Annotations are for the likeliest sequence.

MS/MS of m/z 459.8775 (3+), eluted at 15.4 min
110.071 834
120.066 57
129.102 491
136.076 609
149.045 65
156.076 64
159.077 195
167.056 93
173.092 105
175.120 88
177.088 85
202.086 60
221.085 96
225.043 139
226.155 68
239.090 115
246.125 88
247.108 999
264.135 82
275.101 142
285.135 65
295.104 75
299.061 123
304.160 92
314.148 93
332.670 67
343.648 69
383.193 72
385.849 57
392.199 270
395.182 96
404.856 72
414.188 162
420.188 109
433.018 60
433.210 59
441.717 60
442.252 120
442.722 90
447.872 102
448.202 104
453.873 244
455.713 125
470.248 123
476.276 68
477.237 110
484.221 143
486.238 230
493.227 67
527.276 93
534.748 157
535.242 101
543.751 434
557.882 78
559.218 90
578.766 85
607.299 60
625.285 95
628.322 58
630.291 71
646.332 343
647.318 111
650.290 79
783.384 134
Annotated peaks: 120.066 = y(1) | 177.088 = y(2) | 314.148 = y(3) | 646.332 = y(6) | 783.384 = y(7) | 392.199 = y(7)++ | 442.722 = y(8)++ | 486.238 = y(9)++ | 543.751 = y(10)++ | 625.285 = y(11)++ | 159.077 = y(2)-H2O | 628.322 = y(6)-H2O | 383.193 = y(7)-H2O++ | 477.237 = y(9)-H2O++ | 534.748 = y(10)-H2O++ | 535.242 = y(10)-NH3++ | 275.101 = b(2)-NH3 | 264.135 = a(2) | 453.873 = parent-H2O+++ | 285.135 = int FH | 470.248 = int HGKF | 110.071 = imm(H) | 136.076 = imm(Y)
Suggested sequence: QYDSTHGKFHGT - almost certain
Formula: C60H84N18O20; Calculated monoisotopic mass: 1376.6109 Da; Mass error: -0.2 ppm; Matched intensity: 48%; Cleavages seen: 9 of 11

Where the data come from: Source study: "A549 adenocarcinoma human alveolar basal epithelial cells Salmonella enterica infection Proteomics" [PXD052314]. Species listed for the study: Escherichia coli and Homo sapiens. The sample: strain: A549; material: cells. Was there a digestion step? No, the peptides were measured without protease treatment. For these measurements the instrument was Orbitrap Exploris 480 and fragmentation was done by HCD.